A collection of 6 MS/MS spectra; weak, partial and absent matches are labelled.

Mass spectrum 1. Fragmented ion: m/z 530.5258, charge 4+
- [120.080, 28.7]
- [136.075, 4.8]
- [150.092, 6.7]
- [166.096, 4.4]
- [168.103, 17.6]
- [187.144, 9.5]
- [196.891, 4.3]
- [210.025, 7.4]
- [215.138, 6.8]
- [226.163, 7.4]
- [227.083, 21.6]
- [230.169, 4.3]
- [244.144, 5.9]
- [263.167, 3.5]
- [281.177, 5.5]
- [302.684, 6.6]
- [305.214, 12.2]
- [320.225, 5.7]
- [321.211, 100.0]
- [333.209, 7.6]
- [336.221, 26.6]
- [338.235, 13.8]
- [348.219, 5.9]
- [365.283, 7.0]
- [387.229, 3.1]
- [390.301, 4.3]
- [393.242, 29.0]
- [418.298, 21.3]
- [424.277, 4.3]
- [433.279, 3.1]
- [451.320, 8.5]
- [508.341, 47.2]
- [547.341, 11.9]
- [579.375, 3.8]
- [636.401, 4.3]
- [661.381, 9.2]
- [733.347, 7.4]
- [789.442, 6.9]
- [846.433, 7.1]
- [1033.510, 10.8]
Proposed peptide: (tmtpro)-LEGGQEDFESSGAGK(tmtpro)
Confidence in the match: high
Formula: C78[13C]14H145N19[15N]4O33
Peaks accounted for:
120.080 F immonium
226.163 y1++
305.214 tag ion
390.301 a1
418.298 b1
451.320 y1
508.341 y2
547.341 b2
579.375 y3
636.401 y4
661.381 b4
789.442 b5
1033.510 b7

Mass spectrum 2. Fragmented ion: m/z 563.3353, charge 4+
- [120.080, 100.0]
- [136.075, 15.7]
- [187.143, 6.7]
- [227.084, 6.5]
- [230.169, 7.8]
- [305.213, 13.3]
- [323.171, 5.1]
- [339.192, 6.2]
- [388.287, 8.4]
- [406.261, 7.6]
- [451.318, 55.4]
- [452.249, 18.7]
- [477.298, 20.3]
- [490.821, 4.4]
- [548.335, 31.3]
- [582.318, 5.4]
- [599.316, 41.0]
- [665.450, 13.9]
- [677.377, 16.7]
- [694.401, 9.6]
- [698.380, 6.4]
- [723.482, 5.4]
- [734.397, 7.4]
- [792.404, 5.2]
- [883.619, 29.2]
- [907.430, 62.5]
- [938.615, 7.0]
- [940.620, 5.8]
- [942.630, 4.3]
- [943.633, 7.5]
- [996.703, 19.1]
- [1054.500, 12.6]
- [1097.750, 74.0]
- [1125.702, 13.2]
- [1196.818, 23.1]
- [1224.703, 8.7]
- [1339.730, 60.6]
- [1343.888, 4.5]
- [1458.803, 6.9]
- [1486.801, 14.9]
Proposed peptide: (tmtpro)-TAAEN(deam)DFVTLK(tmtpro)K(tmtpro)
Confidence in the match: high
Formula: C83[13C]21H171N17[15N]6O30
Peaks accounted for:
120.080 F immonium
305.213 tag ion
406.261 b1
451.318 y1
477.298 b2
548.335 b3
677.377 b4
792.404 b5
883.619 y2
907.430 b6
996.703 y3
1054.500 b7
1097.750 y4
1196.818 y5
1343.888 y6

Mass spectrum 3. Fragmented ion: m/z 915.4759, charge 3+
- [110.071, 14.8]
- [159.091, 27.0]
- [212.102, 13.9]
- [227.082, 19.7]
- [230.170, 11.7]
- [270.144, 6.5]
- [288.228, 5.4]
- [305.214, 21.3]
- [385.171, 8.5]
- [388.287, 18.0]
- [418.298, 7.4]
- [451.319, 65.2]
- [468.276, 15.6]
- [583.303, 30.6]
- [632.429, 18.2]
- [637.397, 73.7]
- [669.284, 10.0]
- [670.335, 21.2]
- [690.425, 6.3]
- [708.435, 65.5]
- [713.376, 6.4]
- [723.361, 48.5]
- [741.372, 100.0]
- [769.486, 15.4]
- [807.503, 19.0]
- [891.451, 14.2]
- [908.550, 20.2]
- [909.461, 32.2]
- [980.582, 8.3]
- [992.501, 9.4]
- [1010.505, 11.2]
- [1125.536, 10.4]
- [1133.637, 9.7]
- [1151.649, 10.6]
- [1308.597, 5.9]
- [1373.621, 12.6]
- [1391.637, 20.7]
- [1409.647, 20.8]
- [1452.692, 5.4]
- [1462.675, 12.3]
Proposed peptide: (tmtpro)-YDSAPATDGS(-h2o)GTALGWTVAWK(tmtpro)
Confidence in the match: low
Next best: (tmtpro)-YDSAPATDGSGT(-h2o)ALGWTVAWK(tmtpro), very low
The fragments leave the site open.
Peaks accounted for, taking the likeliest candidate:
159.091 W immonium
270.144 internal PAT
305.214 tag ion
385.171 internal PATD
451.319 y1
468.276 b1
583.303 b2
637.397 y2
670.335 b3
690.425 y3-H2O
708.435 y3
713.376 a4
723.361 b4-H2O
741.372 b4
807.503 y4
891.451 b6-H2O
908.550 y5
909.461 b6
992.501 b7-H2O
1010.505 b7
1125.536 b8
1133.637 y7-H2O
1151.649 y7
1308.597 b11
1391.637 b12-H2O
1409.647 b12
1462.675 b13-H2O

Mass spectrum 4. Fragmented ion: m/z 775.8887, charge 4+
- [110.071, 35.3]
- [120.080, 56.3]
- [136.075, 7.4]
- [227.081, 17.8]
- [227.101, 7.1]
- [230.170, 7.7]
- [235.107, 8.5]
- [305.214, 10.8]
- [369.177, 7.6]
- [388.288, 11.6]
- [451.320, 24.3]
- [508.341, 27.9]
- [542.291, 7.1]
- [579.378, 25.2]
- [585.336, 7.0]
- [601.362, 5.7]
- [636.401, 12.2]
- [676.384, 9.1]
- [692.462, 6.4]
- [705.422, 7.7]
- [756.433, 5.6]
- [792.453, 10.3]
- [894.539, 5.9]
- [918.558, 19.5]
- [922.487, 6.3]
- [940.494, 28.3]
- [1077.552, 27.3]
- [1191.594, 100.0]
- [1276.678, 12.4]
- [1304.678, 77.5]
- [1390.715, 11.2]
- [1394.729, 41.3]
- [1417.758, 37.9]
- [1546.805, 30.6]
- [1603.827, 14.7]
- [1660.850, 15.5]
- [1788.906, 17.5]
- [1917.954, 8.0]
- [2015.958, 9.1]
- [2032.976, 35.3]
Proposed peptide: (tmtpro)-EIETYHNLLEGGQEDFESS(-h2o)GAGK(tmtpro)
Confidence in the match: medium
Next best: (tmtpro)-EIETYHNLLEGGQEDFES(-h2o)SGAGK(tmtpro), very low
The fragments leave the site open.
Peaks accounted for, taking the likeliest candidate:
110.071 H immonium
120.080 F immonium
136.075 Y immonium
305.214 tag ion
451.320 y1
508.341 y2
579.378 y3
636.401 y4
676.384 b3
705.422 y5
792.453 y6
922.487 b5-H2O
940.494 b5
1077.552 b6
1191.594 b7
1276.678 a8
1304.678 b8
1417.758 b9
1546.805 b10
1603.827 b11
1660.850 b12
1788.906 b13
1917.954 b14
2015.958 b15-NH3
2032.976 b15

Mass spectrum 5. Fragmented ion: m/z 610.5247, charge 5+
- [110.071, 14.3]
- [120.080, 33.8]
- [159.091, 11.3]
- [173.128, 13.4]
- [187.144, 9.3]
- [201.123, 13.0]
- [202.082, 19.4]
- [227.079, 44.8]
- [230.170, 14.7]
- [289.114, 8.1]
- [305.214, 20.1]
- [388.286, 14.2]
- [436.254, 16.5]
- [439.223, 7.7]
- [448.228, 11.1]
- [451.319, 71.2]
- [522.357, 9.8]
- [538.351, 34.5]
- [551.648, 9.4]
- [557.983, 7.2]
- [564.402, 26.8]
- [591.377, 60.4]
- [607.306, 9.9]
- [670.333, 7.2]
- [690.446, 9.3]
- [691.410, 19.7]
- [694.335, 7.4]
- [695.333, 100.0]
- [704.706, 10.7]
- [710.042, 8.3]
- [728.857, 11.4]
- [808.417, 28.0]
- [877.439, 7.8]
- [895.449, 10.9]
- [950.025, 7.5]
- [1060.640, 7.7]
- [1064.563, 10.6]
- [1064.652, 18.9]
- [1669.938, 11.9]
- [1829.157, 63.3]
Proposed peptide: unassigned

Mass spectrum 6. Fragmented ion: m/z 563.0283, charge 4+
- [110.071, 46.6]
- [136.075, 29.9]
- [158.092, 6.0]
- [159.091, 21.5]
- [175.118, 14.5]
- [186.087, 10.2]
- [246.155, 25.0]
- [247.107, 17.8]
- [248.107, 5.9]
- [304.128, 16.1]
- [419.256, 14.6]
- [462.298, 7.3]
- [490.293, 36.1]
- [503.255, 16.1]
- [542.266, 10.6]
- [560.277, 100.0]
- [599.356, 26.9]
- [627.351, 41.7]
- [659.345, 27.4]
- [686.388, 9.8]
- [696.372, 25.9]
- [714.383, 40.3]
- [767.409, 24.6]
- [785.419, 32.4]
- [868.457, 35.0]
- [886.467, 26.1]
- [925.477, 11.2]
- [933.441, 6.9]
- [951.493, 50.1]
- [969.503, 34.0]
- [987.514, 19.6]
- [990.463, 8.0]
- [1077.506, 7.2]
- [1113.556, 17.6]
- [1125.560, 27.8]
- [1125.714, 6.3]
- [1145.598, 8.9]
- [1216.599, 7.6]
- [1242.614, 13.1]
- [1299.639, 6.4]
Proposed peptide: unassigned

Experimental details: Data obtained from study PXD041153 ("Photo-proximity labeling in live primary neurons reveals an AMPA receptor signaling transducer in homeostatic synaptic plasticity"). The sample was obtained from Rattus norvegicus. Cleavage enzyme: trypsin. Spectra from Orbitrap Exploris 480. The peak lists were processed by MaxQuant, which moves fragments of known charge to their 1+ m/z.